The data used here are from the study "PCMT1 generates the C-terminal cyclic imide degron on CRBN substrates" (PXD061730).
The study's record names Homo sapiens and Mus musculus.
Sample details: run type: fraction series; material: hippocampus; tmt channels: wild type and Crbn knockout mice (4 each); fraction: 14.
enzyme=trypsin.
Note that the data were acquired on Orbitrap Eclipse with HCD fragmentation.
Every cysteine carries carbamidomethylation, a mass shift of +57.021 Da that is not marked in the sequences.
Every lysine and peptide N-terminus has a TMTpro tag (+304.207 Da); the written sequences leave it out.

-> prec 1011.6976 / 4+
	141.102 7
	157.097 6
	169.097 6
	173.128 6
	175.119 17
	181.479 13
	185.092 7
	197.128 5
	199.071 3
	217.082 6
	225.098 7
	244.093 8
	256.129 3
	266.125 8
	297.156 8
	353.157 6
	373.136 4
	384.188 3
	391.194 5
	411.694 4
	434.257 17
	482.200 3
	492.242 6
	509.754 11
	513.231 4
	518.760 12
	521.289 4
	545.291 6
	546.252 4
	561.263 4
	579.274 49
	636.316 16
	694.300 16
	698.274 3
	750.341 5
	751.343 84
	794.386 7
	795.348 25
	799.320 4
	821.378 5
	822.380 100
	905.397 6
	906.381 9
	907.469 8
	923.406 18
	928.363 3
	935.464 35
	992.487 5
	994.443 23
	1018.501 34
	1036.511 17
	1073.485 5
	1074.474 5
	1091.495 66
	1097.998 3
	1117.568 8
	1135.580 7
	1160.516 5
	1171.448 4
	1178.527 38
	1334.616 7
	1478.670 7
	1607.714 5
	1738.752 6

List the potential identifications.
ESDDALTVNEETSEESHQMEGSGVSPAQTDSTSER - 99%

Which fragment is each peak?
175.12: y1
391.19: y3
492.24: y4
579.27: y5
694.30: y6
795.35: y7
923.41: y8
994.44: y9
1091.50: y10
546.25: y10 2+
1178.53: y11
1334.62: y13
1478.67: y15
1607.71: y16
1738.75: y17
434.26: b1
521.29: b2
636.32: b3
751.34: b4
822.38: b5
935.46: b6
1036.51: b7
1135.58: b8
561.26: y5-H2O
905.40: y8-H2O
906.38: y8-NH3
1073.49: y10-H2O
1074.47: y10-NH3
1160.52: y11-H2O
1018.50: b7-H2O
1117.57: b8-H2O
794.39: a5
907.47: a6
141.10: int PA-CO
157.10: int GV
169.10: int PA
185.09: int SP
199.07: int SE-H2O
217.08: int SE
225.10: int SH
244.09: int NE
256.13: int SPA
266.13: int HQ
297.16: int PAQ
353.16: int SHQ
373.14: int NEE
384.19: int SPAQ
482.20: int ESHQ
513.23: int PAQTD

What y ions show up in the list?
y1, y3, y4, y5, y6, y7, y8, y9, y10, y11, y13, y15, y16 and y17.

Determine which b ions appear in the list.
b1, b2, b3, b4, b5, b6, b7 and b8.